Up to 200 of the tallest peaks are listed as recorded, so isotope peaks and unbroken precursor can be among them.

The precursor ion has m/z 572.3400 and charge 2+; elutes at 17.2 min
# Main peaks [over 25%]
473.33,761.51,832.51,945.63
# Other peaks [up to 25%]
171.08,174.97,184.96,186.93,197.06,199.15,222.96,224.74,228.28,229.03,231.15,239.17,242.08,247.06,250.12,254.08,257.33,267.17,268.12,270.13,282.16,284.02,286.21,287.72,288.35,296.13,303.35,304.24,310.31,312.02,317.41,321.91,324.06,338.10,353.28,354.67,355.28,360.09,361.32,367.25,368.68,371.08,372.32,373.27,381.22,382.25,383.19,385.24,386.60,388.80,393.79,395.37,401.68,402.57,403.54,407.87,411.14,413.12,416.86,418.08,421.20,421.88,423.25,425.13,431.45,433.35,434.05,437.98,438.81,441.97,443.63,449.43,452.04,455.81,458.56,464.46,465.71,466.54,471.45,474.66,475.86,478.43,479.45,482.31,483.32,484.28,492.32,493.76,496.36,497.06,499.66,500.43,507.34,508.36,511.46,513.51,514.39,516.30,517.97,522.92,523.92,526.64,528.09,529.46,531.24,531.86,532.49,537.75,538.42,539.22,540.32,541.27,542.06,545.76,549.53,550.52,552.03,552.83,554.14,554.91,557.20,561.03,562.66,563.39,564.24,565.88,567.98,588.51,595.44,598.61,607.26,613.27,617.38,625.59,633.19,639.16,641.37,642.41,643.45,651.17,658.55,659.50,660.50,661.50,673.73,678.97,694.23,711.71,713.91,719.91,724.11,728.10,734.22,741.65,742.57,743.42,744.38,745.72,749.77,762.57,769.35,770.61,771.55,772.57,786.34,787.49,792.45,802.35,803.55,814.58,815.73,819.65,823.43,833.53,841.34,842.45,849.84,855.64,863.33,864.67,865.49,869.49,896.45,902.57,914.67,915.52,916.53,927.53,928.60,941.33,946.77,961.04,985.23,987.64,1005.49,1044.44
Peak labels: a(2) 171.08 | y(1) 174.97 | b(2) 199.15 | y(2) 303.35 | y(6) 2+ 381.22 | b(4) 383.19 | y(3) 402.57 | y(3) iso1 403.54 | y(7)-H2O 2+ 407.87 | y(7) 2+ 416.86 | y(8)-H2O 2+ 464.46 | y(8) 2+ 473.33 | y(9) 2+ 522.92 | y(4) 531.24 | precursor-H2O 2+ 563.39 | y(5) 660.50 | y(5) iso1 661.50 | b(7) 742.57 | b(7) iso1 743.42 | y(6) 761.51 | y(6) iso1 762.57 | y(7)-H2O 814.58 | y(7)-H2O iso1 815.73 | b(8)-H2O 823.43 | y(7) 832.51 | y(7) iso1 833.53 | y(8)-H2O 927.53 | y(8)-H2O iso1 928.60 | y(8) 945.63 | y(8) iso1 946.77
Candidate: VVIATEEVKR
Conf.: very high
Molecular formula: C50H90N14O16
Theoretical neutral mass: 1142.6659 Da
Precursor mass error: -0.4 ppm
Intensity explained: 73%
Backbone bonds with an ion: 9 of 9
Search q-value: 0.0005
Neutral mass: 1142.665 Da

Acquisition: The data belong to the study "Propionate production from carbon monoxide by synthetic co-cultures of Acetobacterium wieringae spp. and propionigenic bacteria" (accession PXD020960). The study covers Acetobacterium wieringae and Anaerotignum neopropionicum DSM 3847. Recorded for this sample: strain: Acetobacterium wieringae strain JM + Anaerotignum neopropionicum DSM 3847; material: cell pellet; treatment: carbon monoxide with 20 mM acetate; medium: basal medium with 1 mM formate, 0.1 g/L yeast extract, 20 mM acetate, CO/N2/CO2 (50:30:20) headspace; time: day 15; extract: SDS lysate, in-gel trypsin digest; fraction: gel slice 3. The proteins were cleaved with trypsin. Fragmentation was carried out by CID, with LTQ Orbitrap as the instrument. Fragment m/z values are accurate only to about 0.5.